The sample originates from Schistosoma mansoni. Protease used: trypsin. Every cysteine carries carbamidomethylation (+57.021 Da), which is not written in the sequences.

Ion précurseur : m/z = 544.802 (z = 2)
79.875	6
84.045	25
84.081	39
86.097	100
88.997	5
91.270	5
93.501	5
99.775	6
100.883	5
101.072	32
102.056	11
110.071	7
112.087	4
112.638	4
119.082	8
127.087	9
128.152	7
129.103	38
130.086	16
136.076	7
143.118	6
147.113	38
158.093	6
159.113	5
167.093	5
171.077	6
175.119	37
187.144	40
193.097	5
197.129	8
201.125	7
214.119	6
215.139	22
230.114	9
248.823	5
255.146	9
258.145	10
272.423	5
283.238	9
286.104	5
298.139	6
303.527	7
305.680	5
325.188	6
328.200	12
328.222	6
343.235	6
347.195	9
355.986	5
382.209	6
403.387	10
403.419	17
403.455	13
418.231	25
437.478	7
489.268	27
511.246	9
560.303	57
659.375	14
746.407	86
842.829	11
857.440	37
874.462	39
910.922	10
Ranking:
#1 LTQSVAAAAEK, secure, 99%
Modifications: none
Formula: C46H81N13O17
Theoretical neutral mass: 1087.5873 Da
Matched intensity: 68%
Backbone bonds with an ion: 8 of 10
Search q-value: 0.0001
Protein: Translational activator gcn1-related (A0A3Q0KMA0)
Taxon: Schistosoma mansoni
Precursor neutral mass: 1087.589 Da
Order not fixed by the main ion series: L1-T2, A9-E10
Marked peaks: 86.097 is imm(L/I), 746.407 is y8+, 560.303 is y6+, 187.144 is a2+, 84.081 is imm(K-NH3), 874.462 is y9+, 147.113 is y1+, 129.103 is y1-H2O+, 857.440 is y9-NH3+, 101.072 is imm(Q), 489.268 is y5+, 418.231 is y4+, 84.045 is imm(E-H2O), 215.139 is b2+, 130.086 is y1-NH3+, 659.375 is y7+, 102.056 is imm(E), 258.145 is y2-H2O+, 230.114 is TQ internal, 347.195 is y3+, 197.129 is b2-H2O+, 325.188 is b3-H2O+, 214.119 is AAA internal